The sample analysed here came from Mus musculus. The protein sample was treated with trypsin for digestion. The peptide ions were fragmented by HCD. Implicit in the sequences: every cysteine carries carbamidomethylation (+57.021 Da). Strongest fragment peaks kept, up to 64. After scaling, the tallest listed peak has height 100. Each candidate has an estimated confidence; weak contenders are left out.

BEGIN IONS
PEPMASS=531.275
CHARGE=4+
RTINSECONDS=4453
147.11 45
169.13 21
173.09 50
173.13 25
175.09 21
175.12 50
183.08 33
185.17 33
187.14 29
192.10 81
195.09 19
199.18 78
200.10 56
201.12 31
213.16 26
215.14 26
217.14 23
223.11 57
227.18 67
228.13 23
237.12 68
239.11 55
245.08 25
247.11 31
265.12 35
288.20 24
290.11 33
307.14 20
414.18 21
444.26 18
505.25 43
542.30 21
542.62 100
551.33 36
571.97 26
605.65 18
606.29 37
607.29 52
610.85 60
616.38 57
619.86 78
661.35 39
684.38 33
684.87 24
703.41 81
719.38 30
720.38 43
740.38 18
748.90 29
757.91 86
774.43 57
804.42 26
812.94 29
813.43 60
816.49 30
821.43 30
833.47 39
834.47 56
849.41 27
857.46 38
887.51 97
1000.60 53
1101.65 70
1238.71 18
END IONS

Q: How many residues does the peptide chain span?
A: Its length is 18 residues.

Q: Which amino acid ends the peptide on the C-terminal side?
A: That is lysine (K).

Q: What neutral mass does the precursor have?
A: Multiplying (m/z − 1.00728) by 4 gives a neutral mass of 2121.071 Da.

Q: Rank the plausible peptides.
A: GSYTAQFEHTILLRPTCK
Conf.: high

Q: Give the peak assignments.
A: 887.51 is y7, 757.91 is y12^2+, 619.86 is y10^2+, 1101.65 is y9, 610.85 is y10-H2O^2+, 813.43 is y13-NH3^2+, 774.43 is y6, 1000.60 is y8, 147.11 is y1, 505.25 is y4, 661.35 is y5, 857.46 is y14^2+, 290.11 is b3-H2O, 684.38 is y11^2+, 748.90 is y12-H2O^2+, 812.94 is y13-H2O^2+, 571.97 is y14^3+, 414.18 is FEH internal, 307.14 is y2, 1238.71 is y10, 444.26 is y7^2+

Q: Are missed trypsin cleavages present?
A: There are none.

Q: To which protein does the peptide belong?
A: Methionine aminopeptidase 2 (Metap2, O08663), residues 452 to 469.